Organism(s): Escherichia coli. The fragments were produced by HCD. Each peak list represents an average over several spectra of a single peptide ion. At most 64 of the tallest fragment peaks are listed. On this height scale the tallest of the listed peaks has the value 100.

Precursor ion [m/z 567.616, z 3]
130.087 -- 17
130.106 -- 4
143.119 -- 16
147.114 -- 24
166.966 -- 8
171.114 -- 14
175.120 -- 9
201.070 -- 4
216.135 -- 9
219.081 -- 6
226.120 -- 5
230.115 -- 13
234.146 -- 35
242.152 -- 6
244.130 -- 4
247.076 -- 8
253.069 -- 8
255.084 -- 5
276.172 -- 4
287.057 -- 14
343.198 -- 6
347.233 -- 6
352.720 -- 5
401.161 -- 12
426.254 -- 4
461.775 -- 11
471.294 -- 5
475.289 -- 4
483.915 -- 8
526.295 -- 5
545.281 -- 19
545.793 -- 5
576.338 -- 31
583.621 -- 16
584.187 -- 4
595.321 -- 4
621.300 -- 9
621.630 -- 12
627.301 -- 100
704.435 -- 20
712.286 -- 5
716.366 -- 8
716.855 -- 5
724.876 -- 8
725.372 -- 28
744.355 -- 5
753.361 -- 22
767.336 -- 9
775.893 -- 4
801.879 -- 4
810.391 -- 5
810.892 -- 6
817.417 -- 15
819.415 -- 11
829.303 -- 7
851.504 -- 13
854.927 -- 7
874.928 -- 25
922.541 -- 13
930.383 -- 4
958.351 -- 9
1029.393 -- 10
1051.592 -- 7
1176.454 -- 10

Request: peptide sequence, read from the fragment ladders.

Precursor m/z 567.616, charge 3+, neutral mass 1699.826 Da.

We read the y series from the C-terminus, starting from water plus a proton (19.018):
y1 147.114: +128.096 = K
y2 234.146: +87.032 = S
y3 347.233: +113.087 = L/I
y4 475.289: +128.056 = Q
y5 576.338: +101.049 = T
y6 704.435: +128.097 = K
y7 851.504: +147.069 = F
y8 922.541: +71.037 = A
y9 1051.592: +129.051 = E
The last y ion falls 649.24 short of MH+, which corresponds to an open gap

Putting the steps together: [gap 649.24]EAFKTQLSK. This is not a full sequence. L stands for leucine or isoleucine, which have the same mass.

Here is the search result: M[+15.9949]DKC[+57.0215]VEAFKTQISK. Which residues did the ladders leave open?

649.24 Da is M[+15.9949]DKC[+57.0215]V, whose residues add up to 649.256.
Total: 1699.827 Da calculated, 1699.826 Da from the precursor.

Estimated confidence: 99%
Identified fragments:
| m/z | ion |
|---|---|
| 234.146 | y2 |
| 576.338 | y5 |
| 147.114 | y1 |
| 704.435 | y6 |
| 130.087 | y1-17 |
| 922.541 | y8 |
| 851.504 | y7 |
| 461.775 | y8^2 |
| 216.135 | y2-18 |
| 1051.592 | y9 |
| 347.233 | y3 |
| 343.198 | TQI internal |
| 471.294 | KTQI internal |
| 352.720 | y6^2 |
| 526.295 | y9^2 |
| 475.289 | y4 |
| 426.254 | y7^2 |